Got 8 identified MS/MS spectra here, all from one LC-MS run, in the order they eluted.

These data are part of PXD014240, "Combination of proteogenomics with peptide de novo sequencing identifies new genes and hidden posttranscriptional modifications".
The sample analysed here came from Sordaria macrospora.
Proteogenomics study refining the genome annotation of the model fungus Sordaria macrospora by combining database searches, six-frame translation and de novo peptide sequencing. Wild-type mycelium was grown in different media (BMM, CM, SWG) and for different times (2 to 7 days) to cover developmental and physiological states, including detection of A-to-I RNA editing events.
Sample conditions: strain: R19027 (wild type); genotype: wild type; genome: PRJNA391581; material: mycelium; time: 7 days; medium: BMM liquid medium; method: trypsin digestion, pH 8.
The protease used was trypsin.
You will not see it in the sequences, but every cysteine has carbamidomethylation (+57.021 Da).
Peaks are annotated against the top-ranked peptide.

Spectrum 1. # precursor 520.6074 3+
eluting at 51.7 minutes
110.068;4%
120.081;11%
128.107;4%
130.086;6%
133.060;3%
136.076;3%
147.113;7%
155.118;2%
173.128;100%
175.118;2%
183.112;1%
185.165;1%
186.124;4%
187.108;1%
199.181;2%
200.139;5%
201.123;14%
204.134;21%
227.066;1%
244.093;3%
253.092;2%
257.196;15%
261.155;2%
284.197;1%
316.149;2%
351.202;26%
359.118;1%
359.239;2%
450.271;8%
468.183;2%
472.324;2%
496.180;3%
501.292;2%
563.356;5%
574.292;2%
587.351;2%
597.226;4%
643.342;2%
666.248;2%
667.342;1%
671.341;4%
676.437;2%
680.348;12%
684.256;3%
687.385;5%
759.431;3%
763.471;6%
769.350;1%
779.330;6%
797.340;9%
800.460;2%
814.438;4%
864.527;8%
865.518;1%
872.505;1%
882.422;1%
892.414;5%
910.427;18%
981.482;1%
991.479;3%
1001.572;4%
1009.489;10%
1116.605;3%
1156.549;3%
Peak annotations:
y1: 147.113
y2: 204.134
y3: 351.202
y4: 450.271
y5: 563.356
y6: 676.437
y7: 763.471
y8: 864.527
y9: 1001.572
y9^2+: 501.292
y10: 1116.605
y12^2+: 680.348
b2: 201.123
b3: 316.149
b7: 797.340
y1-NH3: 130.086
y2-H2O: 186.124
y2-NH3: 187.108
y12-H2O^2+: 671.341
b2-H2O: 183.112
b7-H2O: 779.330
a2: 173.128
a7: 769.350
DQ internal: 244.093
DH internal: 253.092
DQD internal: 359.118
DQDH internal: 496.180
immonium F: 120.081
What it could be:
1) SLDQDHTSLLVFGK [very strong]
Modifications: none
Calculated monoisotopic mass: 1558.7991 Da
Protein's organism: Sordaria macrospora
Measured neutral mass: 1558.800 Da

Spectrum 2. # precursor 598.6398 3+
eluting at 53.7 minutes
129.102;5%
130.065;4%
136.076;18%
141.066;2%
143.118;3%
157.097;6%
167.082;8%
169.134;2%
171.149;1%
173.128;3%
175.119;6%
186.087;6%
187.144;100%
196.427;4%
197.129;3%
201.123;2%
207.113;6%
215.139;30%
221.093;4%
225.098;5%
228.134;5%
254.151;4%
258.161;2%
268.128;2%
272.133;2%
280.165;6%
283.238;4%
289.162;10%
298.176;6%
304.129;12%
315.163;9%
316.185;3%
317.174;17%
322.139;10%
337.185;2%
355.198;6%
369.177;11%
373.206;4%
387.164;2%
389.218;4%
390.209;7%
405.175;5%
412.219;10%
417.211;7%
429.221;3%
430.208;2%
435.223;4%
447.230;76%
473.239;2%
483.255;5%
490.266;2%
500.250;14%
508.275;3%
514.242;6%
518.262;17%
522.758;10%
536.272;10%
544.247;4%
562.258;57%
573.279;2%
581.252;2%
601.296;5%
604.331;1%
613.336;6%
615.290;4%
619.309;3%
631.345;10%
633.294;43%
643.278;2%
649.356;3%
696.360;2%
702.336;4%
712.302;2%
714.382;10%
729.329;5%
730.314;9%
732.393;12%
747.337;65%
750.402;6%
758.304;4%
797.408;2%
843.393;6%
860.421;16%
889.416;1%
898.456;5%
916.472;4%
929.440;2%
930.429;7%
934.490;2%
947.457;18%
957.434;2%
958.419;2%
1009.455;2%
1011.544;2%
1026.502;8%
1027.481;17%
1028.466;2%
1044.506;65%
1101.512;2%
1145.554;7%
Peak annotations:
y1: 175.119
y3: 289.162
y4: 390.209
y5: 447.230
y6: 562.258
y7: 633.294
y8: 747.337
y9: 860.421
y10: 947.457
y11: 1044.506
y11^2+: 522.758
y12: 1145.554
y12^2+: 573.279
b2: 215.139
b4: 435.223
b5: 536.272
b6: 649.356
b7: 750.402
b9: 934.490
y3-NH3: 272.133
y5-H2O: 429.221
y5-NH3: 430.208
y6-H2O: 544.247
y7-H2O: 615.290
y8-H2O: 729.329
y8-NH3: 730.314
y9-NH3: 843.393
y10-H2O: 929.440
y10-NH3: 930.429
y11-H2O: 1026.502
y11-NH3: 1027.481
y11-NH3^2+: 514.242
b2-H2O: 197.129
b4-H2O: 417.211
b5-H2O: 518.262
b6-H2O: 631.345
b7-H2O: 732.393
b9-H2O: 916.472
a2: 187.144
a5: 508.275
SL-CO internal: 173.128
NA internal: 186.087
SL internal: 201.123
YG internal: 221.093
LN internal: 228.134
PSL-H2O internal: 280.165
PSL internal: 298.176
YGT-H2O internal: 304.129
TLT internal: 316.185
YGT internal: 322.139
GTLT internal: 373.206
PSLN internal: 412.219
PSLNA internal: 483.255
immonium Y: 136.076
What it could be:
1) TIYGTLTPSLNADGTGGR [very strong]
Modifications: none
Calculated monoisotopic mass: 1792.8955 Da
Protein's organism: Sordaria macrospora
Measured neutral mass: 1792.898 Da

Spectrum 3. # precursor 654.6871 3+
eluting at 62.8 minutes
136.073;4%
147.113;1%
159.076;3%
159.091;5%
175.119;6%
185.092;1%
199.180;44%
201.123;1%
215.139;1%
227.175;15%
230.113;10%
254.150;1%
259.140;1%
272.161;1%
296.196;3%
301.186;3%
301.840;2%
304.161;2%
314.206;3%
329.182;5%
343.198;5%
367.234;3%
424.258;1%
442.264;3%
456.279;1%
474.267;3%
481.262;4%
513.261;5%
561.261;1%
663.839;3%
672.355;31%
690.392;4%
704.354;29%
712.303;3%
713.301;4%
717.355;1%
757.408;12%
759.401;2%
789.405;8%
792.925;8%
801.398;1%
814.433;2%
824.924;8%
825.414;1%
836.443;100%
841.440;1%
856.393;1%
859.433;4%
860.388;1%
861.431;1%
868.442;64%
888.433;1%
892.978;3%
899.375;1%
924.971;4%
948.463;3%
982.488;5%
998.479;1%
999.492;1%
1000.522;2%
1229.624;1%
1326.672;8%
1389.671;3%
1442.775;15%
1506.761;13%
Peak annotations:
y1: 175.119
y8^2+: 513.261
y12^2+: 704.354
y13: 1506.761
y14^2+: 789.405
y15^2+: 824.924
y16^2+: 868.442
y17^2+: 924.971
b2: 227.175
b3: 314.206
b5: 456.279
y2-NH3: 259.140
y6-CH4SO: 690.392
y8-CH4SO^2+: 481.262
y12-CH4SO^2+: 672.355
y13-CH4SO: 1442.775
y14-CH4SO^2+: 757.408
y15-CH4SO^2+: 792.925
y16-CH4SO^2+: 836.443
y16-H2O^2+: 859.433
y17-CH4SO^2+: 892.978
b3-H2O: 296.196
b4-H2O: 367.234
a2: 199.180
SA internal: 159.076
IS internal: 201.123
SAA internal: 230.113
VPG internal: 254.150
ISA internal: 272.161
SAAV internal: 329.182
ISAA internal: 343.198
What it could be:
1) IISAAVPGLDRDM[Oxidation]LAFTR [strong]
Modifications: oxidation on M13
Calculated monoisotopic mass: 1961.0404 Da
Protein's organism: Sordaria macrospora
Measured neutral mass: 1961.039 Da

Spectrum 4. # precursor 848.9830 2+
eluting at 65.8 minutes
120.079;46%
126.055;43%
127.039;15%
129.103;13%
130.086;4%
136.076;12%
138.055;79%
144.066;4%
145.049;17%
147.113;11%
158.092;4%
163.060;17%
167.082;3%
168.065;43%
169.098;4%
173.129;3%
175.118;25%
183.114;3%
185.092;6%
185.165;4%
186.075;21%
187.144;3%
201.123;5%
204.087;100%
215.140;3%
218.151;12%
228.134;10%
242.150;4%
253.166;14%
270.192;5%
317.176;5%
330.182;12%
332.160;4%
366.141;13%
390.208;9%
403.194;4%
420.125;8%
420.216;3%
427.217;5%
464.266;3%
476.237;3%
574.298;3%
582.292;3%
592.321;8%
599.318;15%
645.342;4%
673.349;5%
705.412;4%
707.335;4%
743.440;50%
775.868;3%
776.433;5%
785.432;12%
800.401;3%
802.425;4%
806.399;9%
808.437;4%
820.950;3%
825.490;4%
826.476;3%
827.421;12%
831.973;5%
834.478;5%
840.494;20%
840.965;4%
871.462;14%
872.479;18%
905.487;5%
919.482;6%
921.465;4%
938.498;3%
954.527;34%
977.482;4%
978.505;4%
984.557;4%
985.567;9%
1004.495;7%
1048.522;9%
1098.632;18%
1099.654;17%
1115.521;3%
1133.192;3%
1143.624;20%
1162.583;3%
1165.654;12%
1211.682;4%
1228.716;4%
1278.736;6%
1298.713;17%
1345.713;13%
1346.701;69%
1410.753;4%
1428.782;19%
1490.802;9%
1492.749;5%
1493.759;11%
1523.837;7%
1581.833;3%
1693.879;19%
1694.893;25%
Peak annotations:
y1: 175.118
y4: 420.216
y7: 743.440
y8: 872.479
y9: 985.567
y10: 1098.632
y12: 1298.713
b2: 270.192
b5: 599.318
b7: 825.490
b8: 954.527
y1-NH3: 158.092
y4-NH3: 403.194
y13-NH3: 1410.753
b2-NH3: 253.166
b5-NH3: 582.292
What it could be:
1) LREAELLEPLLSSAR [very strong]
Modifications: none
Calculated monoisotopic mass: 1695.9519 Da
Protein's organism: Sordaria macrospora
Measured neutral mass: 1695.951 Da

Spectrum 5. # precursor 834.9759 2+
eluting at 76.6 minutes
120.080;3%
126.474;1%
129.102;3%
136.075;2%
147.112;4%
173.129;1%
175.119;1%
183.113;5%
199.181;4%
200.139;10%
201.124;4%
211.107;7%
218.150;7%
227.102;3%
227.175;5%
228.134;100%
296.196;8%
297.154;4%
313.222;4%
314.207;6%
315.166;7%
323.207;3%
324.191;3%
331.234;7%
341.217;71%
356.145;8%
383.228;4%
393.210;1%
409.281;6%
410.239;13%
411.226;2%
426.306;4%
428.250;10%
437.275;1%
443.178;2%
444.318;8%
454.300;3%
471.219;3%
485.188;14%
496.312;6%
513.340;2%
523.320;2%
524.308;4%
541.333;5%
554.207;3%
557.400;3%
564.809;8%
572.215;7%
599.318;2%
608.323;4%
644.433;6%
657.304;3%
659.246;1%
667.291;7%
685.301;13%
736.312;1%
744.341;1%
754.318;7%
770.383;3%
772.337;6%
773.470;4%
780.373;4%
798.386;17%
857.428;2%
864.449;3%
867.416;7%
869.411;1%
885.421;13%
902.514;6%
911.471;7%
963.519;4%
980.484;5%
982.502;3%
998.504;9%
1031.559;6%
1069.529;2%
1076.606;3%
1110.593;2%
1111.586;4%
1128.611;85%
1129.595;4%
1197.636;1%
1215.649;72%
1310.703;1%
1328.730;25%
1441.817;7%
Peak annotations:
y1: 147.112
y2: 218.150
y3: 331.234
y4: 444.318
y5: 557.400
y6: 644.433
y7: 773.470
y8: 902.514
y9: 1031.559
y10: 1128.611
y10^2+: 564.809
y11: 1215.649
y11^2+: 608.323
y12: 1328.730
y13: 1441.817
b2: 228.134
b3: 341.217
b4: 454.300
b5: 541.333
y1-H2O: 129.102
y2-NH3: 201.124
y3-NH3: 314.207
y4-H2O: 426.306
y10-H2O: 1110.593
y10-NH3: 1111.586
y11-H2O: 1197.636
y11-H2O^2+: 599.318
y12-H2O: 1310.703
b2-NH3: 211.107
b3-H2O: 323.207
b3-NH3: 324.191
b4-NH3: 437.275
b5-H2O: 523.320
b5-NH3: 524.308
a2: 200.139
a3: 313.222
a5: 513.340
LL-CO internal: 199.181
PE internal: 227.102
LL internal: 227.175
PEE internal: 356.145
NLLS internal: 428.250
SPEE internal: 443.178
PEEE internal: 485.188
PEEES internal: 572.215
PEEESL internal: 685.301
What it could be:
1) INLLSPEEESLIIAK [very strong]
Modifications: none
Calculated monoisotopic mass: 1667.9346 Da
Protein's organism: Sordaria macrospora
Measured neutral mass: 1667.937 Da

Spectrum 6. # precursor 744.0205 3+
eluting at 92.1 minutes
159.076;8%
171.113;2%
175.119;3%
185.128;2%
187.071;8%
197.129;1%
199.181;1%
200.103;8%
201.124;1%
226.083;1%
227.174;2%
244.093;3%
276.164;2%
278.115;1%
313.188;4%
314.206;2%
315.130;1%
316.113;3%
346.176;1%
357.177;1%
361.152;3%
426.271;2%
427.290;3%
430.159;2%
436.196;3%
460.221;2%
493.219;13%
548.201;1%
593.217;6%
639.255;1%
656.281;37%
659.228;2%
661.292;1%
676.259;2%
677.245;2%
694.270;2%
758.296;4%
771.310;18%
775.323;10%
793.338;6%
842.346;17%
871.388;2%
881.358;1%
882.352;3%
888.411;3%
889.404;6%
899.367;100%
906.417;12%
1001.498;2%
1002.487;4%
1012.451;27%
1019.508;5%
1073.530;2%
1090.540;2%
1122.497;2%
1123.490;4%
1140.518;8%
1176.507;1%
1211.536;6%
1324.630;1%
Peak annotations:
y1: 175.119
y2: 276.164
y3: 436.196
y4: 493.219
y5: 656.281
y6: 771.310
y7: 842.346
y8: 899.367
y9: 1012.451
y10: 1140.518
y11: 1211.536
y12: 1324.630
b2: 187.071
b3: 316.113
b4: 430.159
b5: 593.217
b6: 694.270
b7: 793.338
b8: 906.417
b9: 1019.508
b10: 1090.540
y5-NH3: 639.255
y8-H2O: 881.358
y8-NH3: 882.352
y10-H2O: 1122.497
y10-NH3: 1123.490
b6-H2O: 676.259
b6-NH3: 677.245
b7-H2O: 775.323
b8-H2O: 888.411
b8-NH3: 889.404
b9-H2O: 1001.498
b9-NH3: 1002.487
b10-NH3: 1073.530
a2: 159.076
IG internal: 171.113
LA internal: 185.128
LL-CO internal: 199.181
AQ internal: 200.103
TV internal: 201.124
EN-H2O internal: 226.083
LL internal: 227.174
EN internal: 244.093
NY internal: 278.115
LAQ internal: 313.188
TVL internal: 314.206
AEN internal: 315.130
IGAD internal: 357.177
LLAQ internal: 426.271
TVLL internal: 427.290
What it could be:
1) DAENYTVLLAQIGADYGCTR [very strong]
Modifications: only the fixed ones
Calculated monoisotopic mass: 2229.0372 Da
Protein's organism: Sordaria macrospora
Measured neutral mass: 2229.040 Da

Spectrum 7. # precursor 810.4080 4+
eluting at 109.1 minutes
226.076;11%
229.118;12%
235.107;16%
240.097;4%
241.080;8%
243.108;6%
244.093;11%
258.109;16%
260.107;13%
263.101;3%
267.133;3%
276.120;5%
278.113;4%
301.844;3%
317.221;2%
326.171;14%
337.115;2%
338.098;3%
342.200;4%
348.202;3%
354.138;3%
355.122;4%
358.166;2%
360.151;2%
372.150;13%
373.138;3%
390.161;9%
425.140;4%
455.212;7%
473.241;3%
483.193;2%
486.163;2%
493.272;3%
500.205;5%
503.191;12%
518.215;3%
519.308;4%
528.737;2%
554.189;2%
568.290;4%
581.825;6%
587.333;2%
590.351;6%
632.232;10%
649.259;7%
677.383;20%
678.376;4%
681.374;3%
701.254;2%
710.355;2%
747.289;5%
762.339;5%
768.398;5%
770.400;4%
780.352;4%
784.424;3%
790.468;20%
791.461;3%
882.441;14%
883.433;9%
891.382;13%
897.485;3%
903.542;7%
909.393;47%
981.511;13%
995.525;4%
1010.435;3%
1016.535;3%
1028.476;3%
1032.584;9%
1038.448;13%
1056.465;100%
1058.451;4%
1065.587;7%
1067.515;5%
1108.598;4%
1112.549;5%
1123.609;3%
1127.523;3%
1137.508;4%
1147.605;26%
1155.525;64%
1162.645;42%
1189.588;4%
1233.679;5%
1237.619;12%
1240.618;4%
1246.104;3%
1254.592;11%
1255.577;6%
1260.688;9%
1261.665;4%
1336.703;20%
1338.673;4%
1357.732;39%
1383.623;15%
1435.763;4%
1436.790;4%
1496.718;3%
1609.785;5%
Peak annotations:
y2: 276.120
y3: 390.161
b4: 493.272
b7: 780.352
b8: 909.393
b9: 1056.465
b9^2+: 528.737
b10: 1155.525
b11: 1254.592
b12: 1383.623
b13: 1496.718
b14: 1609.785
y2-H2O: 258.109
y3-H2O: 372.150
y3-NH3: 373.138
b7-H2O: 762.339
b8-H2O: 891.382
b9-H2O: 1038.448
b10-H2O: 1137.508
b22-NH3^2+: 1237.619
VEI internal: 342.200
LPH internal: 348.202
HDGD internal: 425.140
What it could be:
1) EILHDGDEFVVEILPHIGSLYNVMKNEQ [strong]
Modifications: none
Calculated monoisotopic mass: 3237.6016 Da
Protein's organism: Sordaria macrospora
Measured neutral mass: 3237.603 Da
Another precursor seems to contribute: DFPLDELLSATTLGK, charge 2, m/z 810.43; its peaks: b2 263.101, b3 360.151, b4 473.241, y5 519.308, y6 590.351, y7 677.383, y8 790.468, y9 903.542, y10 1032.584

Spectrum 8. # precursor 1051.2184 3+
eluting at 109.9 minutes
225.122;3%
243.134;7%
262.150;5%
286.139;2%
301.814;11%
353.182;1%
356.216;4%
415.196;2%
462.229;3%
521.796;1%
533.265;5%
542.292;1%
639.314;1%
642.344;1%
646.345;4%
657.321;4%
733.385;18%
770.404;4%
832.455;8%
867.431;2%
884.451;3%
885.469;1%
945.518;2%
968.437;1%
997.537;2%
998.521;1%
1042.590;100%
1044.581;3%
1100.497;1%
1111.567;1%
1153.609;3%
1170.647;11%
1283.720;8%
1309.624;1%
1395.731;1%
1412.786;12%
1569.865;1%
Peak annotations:
y2: 262.150
y4: 462.229
y5: 533.265
y6: 646.345
y7: 733.385
y8: 832.455
y9: 945.518
y10: 1042.590
y10^2+: 521.796
y11: 1170.647
y12: 1283.720
y13: 1412.786
b2: 243.134
b3: 356.216
b4: 542.292
b5: 657.321
b6: 770.404
b7: 884.451
b8: 997.537
b9: 1111.567
y11-NH3: 1153.609
y13-NH3: 1395.731
b2-H2O: 225.122
b5-H2O: 639.314
b7-NH3: 867.431
b11-NH3: 1309.624
GVE internal: 286.139
LWD internal: 415.196
What it could be:
1) LELWDLNLNSQEQGVELQPLVSIAAESR [very strong]
Modifications: none
Calculated monoisotopic mass: 3150.6197 Da
Protein's organism: Sordaria macrospora
Measured neutral mass: 3150.633 Da